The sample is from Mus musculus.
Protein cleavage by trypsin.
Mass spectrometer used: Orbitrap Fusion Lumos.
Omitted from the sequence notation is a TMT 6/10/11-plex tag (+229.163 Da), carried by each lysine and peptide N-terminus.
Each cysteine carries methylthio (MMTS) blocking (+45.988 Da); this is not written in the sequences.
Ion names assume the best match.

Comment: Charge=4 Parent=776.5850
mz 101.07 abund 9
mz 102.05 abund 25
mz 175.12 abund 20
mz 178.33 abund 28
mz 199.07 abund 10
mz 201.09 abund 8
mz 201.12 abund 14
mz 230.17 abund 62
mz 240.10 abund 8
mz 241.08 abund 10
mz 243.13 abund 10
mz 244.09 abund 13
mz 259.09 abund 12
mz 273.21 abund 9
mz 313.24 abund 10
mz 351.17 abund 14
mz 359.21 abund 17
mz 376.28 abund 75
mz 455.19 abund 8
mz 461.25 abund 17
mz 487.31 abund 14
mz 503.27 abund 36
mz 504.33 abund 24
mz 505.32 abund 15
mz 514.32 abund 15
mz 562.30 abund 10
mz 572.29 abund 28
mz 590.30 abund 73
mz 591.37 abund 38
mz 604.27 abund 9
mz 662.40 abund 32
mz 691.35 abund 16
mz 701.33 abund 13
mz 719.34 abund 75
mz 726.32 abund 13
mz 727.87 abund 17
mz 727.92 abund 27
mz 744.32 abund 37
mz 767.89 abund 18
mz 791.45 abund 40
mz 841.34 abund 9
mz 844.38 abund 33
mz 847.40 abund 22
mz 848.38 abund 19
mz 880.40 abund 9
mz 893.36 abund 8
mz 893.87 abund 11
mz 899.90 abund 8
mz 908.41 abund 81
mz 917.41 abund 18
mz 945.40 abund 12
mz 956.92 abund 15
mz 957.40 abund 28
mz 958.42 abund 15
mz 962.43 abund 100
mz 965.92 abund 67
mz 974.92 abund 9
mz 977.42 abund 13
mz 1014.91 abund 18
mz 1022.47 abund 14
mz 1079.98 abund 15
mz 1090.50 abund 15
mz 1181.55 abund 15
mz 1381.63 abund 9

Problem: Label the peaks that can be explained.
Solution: 175.12 = y1+ +R, 461.25 = y4+ +NAT, 848.38 = y7+ +EEE, 977.42 = y8+ +E, 1090.50 = y9+ +L, 893.36 = y15++, 957.40 = y17++ +GA, 1014.91 = y18++ +D, 359.21 = b1+ +E, 503.27 = b3+ +SG, 590.30 = b4+ +S, 719.34 = b5+ +E, 847.40 = b6+ +Q, 962.43 = b7+ +D, 351.17 = y6-H2O++, 844.38 = y15-H3PO4++, 908.41 = y17-H3PO4++, 965.92 = y18-H3PO4++, 1022.47 = y19-H3PO4++, 1079.98 = y20-H3PO4++, 572.29 = b4-H2O+, 701.33 = b5-H2O+, 945.40 = b7-NH3+, 958.42 = b17-H3PO4++, 562.30 = a4+, 691.35 = a5+, 241.08 = int. EE-H2O, 243.13 = int. LE, 244.09 = int. QD, 259.09 = int. EE, 101.07 = immonium Q, 102.05 = immonium E, 230.17 = whole tag, 893.87 = y15++ iso1

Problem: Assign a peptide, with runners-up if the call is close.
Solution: ESGSEQDLDGAGERAS[+79.9663]DLEEEENATR
P(correct): 99%
Next best: nothing close

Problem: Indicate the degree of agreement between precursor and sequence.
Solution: Computed m/z 776.5848, giving +0.2 ppm error.

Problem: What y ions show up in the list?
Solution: y1, y4, y7, y8, y9, y15, y17 and y18.

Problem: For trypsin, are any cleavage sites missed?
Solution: The missed-cleavage count is 1, with no cut after R14.

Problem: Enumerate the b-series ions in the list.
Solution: b1, b3, b4, b5, b6 and b7.